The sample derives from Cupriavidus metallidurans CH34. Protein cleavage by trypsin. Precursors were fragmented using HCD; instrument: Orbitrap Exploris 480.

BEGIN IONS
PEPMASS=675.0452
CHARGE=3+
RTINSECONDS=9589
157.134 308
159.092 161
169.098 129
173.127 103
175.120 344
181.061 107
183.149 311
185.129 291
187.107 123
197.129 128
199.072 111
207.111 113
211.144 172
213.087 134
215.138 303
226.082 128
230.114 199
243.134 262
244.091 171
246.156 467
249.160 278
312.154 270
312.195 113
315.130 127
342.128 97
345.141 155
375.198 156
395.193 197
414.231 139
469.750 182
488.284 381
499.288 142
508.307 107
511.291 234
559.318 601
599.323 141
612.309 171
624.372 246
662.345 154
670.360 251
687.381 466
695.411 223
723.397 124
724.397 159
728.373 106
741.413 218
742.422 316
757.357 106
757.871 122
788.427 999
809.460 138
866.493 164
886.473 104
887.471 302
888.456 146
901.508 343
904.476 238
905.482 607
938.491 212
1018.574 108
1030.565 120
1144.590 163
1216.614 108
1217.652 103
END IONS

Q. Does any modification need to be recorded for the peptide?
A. No, none.

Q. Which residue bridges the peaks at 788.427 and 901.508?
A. It works out to 113.081, which fits leucine or isoleucine (L/I) (residue mass 113.084).

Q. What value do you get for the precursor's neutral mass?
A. That works out to 2022.114 Da: (m/z − 1.00728) × 3.

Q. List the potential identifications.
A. LAPLTAQLANELTQALEAR [99%]

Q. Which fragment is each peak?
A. y7+ (788.427); y5+ (559.318); y2+ (246.156); y6+ (687.381); y4+ (488.284); y1+ (175.120); y8+ (901.508); a2+ (157.134); b2+ (185.129); y6-NH3+ (670.360); int PLTAQL (624.372); int PLTAQ (511.291); b7+ (695.411); y10+ (1144.590); y3+ (375.198); y11-H2O++ (599.323); int ANE (315.130); y9+ (1030.565); int PLT (312.195)

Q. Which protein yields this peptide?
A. DUF2486 family protein (Rmet_2805, Q1LJJ8), residues 133 to 151.

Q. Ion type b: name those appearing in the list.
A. b2 and b7.

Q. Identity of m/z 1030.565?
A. The annotation at m/z 1030.565 is y9+, which stands for the last 9 residues (ELTQALEAR), charge 1+.

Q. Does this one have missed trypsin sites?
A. Zero.